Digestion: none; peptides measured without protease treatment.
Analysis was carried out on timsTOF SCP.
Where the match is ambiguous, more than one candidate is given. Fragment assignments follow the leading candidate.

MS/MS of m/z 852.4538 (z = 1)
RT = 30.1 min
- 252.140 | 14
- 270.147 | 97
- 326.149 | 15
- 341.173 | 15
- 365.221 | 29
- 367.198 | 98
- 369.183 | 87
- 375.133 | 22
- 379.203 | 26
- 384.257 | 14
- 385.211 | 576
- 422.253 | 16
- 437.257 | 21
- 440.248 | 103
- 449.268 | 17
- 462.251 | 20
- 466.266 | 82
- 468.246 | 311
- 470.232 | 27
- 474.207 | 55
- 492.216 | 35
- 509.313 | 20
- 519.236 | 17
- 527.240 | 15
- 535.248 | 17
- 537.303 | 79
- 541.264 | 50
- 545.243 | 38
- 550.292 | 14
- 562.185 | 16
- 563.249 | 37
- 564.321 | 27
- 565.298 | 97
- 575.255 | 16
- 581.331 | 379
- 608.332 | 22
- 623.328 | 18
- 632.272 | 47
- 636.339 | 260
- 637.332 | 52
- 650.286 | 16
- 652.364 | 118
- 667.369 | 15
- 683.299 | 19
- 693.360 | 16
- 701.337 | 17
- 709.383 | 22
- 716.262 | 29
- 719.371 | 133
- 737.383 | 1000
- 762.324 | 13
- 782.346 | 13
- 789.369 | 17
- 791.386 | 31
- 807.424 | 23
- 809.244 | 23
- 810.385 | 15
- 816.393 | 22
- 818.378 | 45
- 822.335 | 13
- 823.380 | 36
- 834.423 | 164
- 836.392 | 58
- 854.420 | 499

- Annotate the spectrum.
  {"y3-H2O+": 270.147, "internal-APVP": 365.221, "y4-H2O+": 367.198, "b4+": 369.183, "y4+": 385.211, "a5+": 440.248, "y5-H2O+": 466.266, "b5+": 468.246, "a6+": 537.303, "b6+": 565.298, "y6+": 581.331, "b7+": 636.339, "b7+ isotope": 637.332, "y7+": 652.364, "a8+": 709.383, "b8-H2O+": 719.371, "b8+": 737.383, "p-H2O+": 834.423}

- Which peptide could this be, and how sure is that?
  AEAPVPATP
Estimated probability: 99%

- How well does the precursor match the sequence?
  We calculate m/z 852.4462, so the error is +9.0 ppm.